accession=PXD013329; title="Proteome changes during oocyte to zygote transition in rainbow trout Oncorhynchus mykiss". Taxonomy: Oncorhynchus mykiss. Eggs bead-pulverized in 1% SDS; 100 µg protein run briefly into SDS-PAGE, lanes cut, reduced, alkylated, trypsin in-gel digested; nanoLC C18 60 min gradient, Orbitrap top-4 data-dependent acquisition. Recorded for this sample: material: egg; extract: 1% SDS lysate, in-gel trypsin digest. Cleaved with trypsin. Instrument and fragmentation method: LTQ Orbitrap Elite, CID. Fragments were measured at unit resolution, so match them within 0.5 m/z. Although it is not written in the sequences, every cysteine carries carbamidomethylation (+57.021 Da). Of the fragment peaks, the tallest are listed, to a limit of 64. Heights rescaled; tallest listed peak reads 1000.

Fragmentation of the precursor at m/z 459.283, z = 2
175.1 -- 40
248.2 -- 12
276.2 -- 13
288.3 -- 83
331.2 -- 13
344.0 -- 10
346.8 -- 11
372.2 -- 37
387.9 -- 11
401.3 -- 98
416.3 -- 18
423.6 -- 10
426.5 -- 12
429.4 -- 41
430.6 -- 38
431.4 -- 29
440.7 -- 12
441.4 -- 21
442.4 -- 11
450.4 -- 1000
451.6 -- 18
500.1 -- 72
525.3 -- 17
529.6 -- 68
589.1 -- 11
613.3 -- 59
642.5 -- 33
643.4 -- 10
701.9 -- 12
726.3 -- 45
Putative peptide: QFIQLLR - confident, 99%
Mods: none | Calculated monoisotopic mass: 916.5494 Da | Explained intensity: 73% | Bond coverage: 4 of 6 | Cleavage: one end was not made by the enzyme
Fragment ions:
175.1 -- 40 y1
248.2 -- 12 unknown
276.2 -- 13 unknown
288.3 -- 83 y2
331.2 -- 13 unknown
344.0 -- 10 unknown
346.8 -- 11 unknown
372.2 -- 37 b3-NH3
387.9 -- 11 unknown
401.3 -- 98 y3
416.3 -- 18 unknown
423.6 -- 10 unknown
426.5 -- 12 unknown
429.4 -- 41 unknown
430.6 -- 38 unknown
431.4 -- 29 unknown
440.7 -- 12 unknown
441.4 -- 21 unknown
442.4 -- 11 unknown
450.4 -- 1000 parent-H2O++
451.6 -- 18 unknown
500.1 -- 72 unknown
525.3 -- 17 unknown
529.6 -- 68 unknown
589.1 -- 11 unknown
613.3 -- 59 b5-NH3
642.5 -- 33 y5
643.4 -- 10 y5 13C
701.9 -- 12 unknown
726.3 -- 45 unknown